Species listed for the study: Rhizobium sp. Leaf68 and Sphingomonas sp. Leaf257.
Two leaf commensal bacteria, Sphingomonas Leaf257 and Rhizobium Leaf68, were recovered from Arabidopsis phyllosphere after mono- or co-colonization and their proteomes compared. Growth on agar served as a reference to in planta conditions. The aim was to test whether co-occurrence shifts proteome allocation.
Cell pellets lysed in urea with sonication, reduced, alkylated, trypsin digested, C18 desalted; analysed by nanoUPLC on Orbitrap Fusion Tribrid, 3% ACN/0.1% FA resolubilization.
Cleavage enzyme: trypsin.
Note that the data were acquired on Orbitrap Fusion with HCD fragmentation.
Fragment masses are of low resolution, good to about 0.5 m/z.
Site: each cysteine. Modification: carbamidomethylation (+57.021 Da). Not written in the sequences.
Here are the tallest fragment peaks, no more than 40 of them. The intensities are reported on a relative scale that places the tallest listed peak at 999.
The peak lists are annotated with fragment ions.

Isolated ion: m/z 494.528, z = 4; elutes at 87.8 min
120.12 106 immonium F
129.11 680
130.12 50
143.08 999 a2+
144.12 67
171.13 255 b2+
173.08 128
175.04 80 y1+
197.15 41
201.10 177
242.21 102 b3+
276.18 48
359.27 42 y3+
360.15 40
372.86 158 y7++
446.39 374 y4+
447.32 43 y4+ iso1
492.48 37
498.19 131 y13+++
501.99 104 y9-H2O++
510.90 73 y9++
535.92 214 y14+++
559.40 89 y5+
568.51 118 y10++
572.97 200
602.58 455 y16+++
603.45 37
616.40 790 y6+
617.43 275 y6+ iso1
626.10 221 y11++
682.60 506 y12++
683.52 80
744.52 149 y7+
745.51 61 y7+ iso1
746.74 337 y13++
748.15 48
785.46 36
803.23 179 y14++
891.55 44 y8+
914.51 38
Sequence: GLAELKLDDEFKGLSALR
How sure: confident
Modified residues: none; Calculated mass: 1974.0786 Da; Intensity explained: 78%; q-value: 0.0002; Precursor neutral mass: 1974.083 Da